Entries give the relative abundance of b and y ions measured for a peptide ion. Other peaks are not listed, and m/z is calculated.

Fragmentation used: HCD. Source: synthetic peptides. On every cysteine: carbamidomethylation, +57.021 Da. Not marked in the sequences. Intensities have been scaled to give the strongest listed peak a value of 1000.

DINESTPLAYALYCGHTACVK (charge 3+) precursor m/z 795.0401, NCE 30
136.08 : 141 imm Y
147.11 : 112 y1
229.12 : 454 b2
246.18 : 79 y2
343.16 : 368 b3
406.21 : 167 y3
472.20 : 225 b4
477.25 : 122 y4
548.24 : 54 y9^2
559.24 : 22 b5
578.30 : 194 y5
604.78 : 70 y10^2
640.30 : 123 y11^2
660.28 : 22 b6
715.36 : 138 y6
721.83 : 164 y12^2
757.34 : 294 b7
757.35 : 294 y13^2
772.38 : 304 y7
813.89 : 92 y14^2
862.42 : 1000 y15^2
912.94 : 130 y16^2
932.41 : 516 y8
956.46 : 122 y17^2
1020.98 : 42 y18^2
1078.00 : 51 y19^2
1095.47 : 641 y9
1208.56 : 437 y10
1279.59 : 412 y11
1442.66 : 312 y12
1513.69 : 178 y13
1723.83 : 70 y15

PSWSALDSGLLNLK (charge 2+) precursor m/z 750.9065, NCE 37
147.11 : 554 y1
185.09 : 1000 b2
260.20 : 478 y2
371.17 : 237 b3
374.24 : 896 y3
458.20 : 125 b4
487.32 : 689 y4
600.41 : 198 y5
657.43 : 286 y6
744.46 : 611 y7
859.49 : 661 y8
972.57 : 445 y9
1043.61 : 474 y10
1130.64 : 558 y11
1316.72 : 137 y12
1403.75 : 229 y13

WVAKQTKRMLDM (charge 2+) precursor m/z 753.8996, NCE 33
286.15 : 797 b2
357.19 : 156 b3
485.29 : 90 b4
511.76 : 99 y8^2
575.81 : 414 y9^2
611.33 : 994 y10^2
613.35 : 206 b5
621.86 : 313 b10^2
660.86 : 448 y11^2
665.31 : 212 y5
679.37 : 424 b11^2
793.41 : 110 y6
894.45 : 495 y7
1022.51 : 800 y8
1150.61 : 347 y9
1221.64 : 1000 y10

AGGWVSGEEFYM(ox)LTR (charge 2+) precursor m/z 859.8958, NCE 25
175.12 : 45 y1
186.09 : 14 b3
276.17 : 57 y2
372.17 : 406 b4
389.25 : 57 y3
471.24 : 316 b5
488.23 : 2 y7^2
536.29 : 77 y4
558.27 : 92 b6
615.29 : 23 b7
624.78 : 12 y10^2
674.32 : 50 y11^2
699.35 : 111 y5
744.33 : 52 b8
767.36 : 52 y12^2
795.87 : 28 y13^2
824.38 : 10 y14^2
846.42 : 131 y6
873.37 : 39 b9
975.46 : 173 y7
1020.44 : 22 b10
1104.50 : 90 y8
1161.52 : 377 y9
1183.51 : 20 b11
1248.56 : 1000 y10
1330.54 : 15 b12
1347.62 : 326 y11
1443.62 : 8 b13
1544.67 : 9 b14

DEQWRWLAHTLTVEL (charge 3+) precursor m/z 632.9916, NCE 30
132.10 : 1000 y1
245.08 : 40 b2
261.14 : 81 y2
373.14 : 37 b3
611.79 : 271 b9^2
662.32 : 509 b10^2
715.32 : 26 b5
718.86 : 294 b11^2
769.38 : 545 b12^2
818.92 : 156 b13^2
1014.48 : 93 b7
1085.52 : 183 b8
1222.58 : 96 b9

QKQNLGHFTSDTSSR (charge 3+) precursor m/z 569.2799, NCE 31
175.12 : 118 y1
349.18 : 58 y3
450.23 : 560 y4
450.71 : 34 y8^2
519.24 : 216 y9^2
547.75 : 330 y10^2
565.26 : 183 y5
604.29 : 228 y11^2
652.29 : 631 y6
661.31 : 372 y12^2
725.34 : 340 y13^2
753.34 : 1000 y7
789.39 : 273 y14^2
900.41 : 773 y8
1094.49 : 38 y10

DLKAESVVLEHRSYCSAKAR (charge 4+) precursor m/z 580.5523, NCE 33
175.12 : 548 y1
229.12 : 130 b2
246.16 : 48 y2
357.21 : 69 b3
372.20 : 36 b7^2
374.25 : 61 y3
412.54 : 219 y10^3
428.25 : 97 b4
445.29 : 43 y4
455.55 : 56 y11^3
493.25 : 185 y12^3
526.27 : 212 y13^3
532.32 : 89 y5
543.29 : 39 b14^3
549.78 : 87 y9^2
557.29 : 105 b5
559.29 : 151 y14^3
588.31 : 110 y15^3
611.33 : 42 b11^2
618.31 : 697 y10^2
631.32 : 115 y16^3
644.33 : 201 b6
649.32 : 48 b17^3
655.00 : 373 y17^3
682.83 : 747 y11^2
692.02 : 92 b18^3
692.35 : 582 y6
697.70 : 279 y18^3
739.37 : 1000 y12^2
743.39 : 219 b7
788.90 : 521 y13^2
838.44 : 102 y14^2
842.46 : 59 b8
881.95 : 219 y15^2
946.48 : 83 y16^2
981.99 : 63 y17^2

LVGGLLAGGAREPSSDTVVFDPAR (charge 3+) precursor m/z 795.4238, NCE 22
175.12 : 37 y1
213.16 : 450 b2
270.18 : 64 b3
327.20 : 136 b4
343.21 : 386 y3
440.29 : 336 b5
458.24 : 97 y4
547.82 : 47 b12^2
553.37 : 265 b6
605.30 : 286 y5
624.41 : 285 b7
639.86 : 44 b14^2
645.82 : 116 y12^2
704.37 : 508 y6
788.39 : 104 y14^2
791.42 : 212 b17^2
803.44 : 116 y7
823.91 : 47 y15^2
840.95 : 209 b18^2
852.42 : 240 y16^2
880.93 : 1000 y17^2
890.48 : 95 b19^2
904.49 : 81 y8
916.45 : 952 y18^2
972.99 : 741 y19^2
1021.53 : 60 b21^2
1029.53 : 98 y20^2
1058.05 : 85 y21^2
1086.56 : 949 y22^2
1106.55 : 50 y10
1290.63 : 42 y12

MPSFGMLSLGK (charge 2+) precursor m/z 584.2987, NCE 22
147.11 : 17 y1
204.13 : 57 y2
229.10 : 136 b2
316.13 : 58 b3
317.22 : 15 y3
404.25 : 42 y4
426.74 : 8 y8^2
463.20 : 50 b4
470.25 : 71 y9^2
517.33 : 32 y5
518.78 : 1000 y10^2
520.22 : 14 b5
648.37 : 28 y6
651.26 : 13 b6
705.40 : 199 y7
764.35 : 19 b7
851.38 : 8 b8
852.46 : 83 y8
939.50 : 240 y9
964.46 : 12 b9
1021.48 : 9 b10
1036.55 : 235 y10

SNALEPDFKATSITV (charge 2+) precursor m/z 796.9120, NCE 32
118.09 : 29 y1
202.08 : 524 b2
219.13 : 278 y2
273.12 : 1000 b3
332.22 : 8 y3
386.20 : 173 b4
515.25 : 109 b5
537.27 : 5 b10^2
539.79 : 18 y10^2
719.43 : 35 y7
866.50 : 55 y8
874.39 : 13 b8
981.53 : 14 y9
1073.53 : 20 b10
1078.58 : 284 y10
1174.57 : 17 b11
1207.62 : 44 y11
1261.61 : 29 b12
1320.70 : 16 y12
1374.69 : 11 b13
1391.74 : 7 y13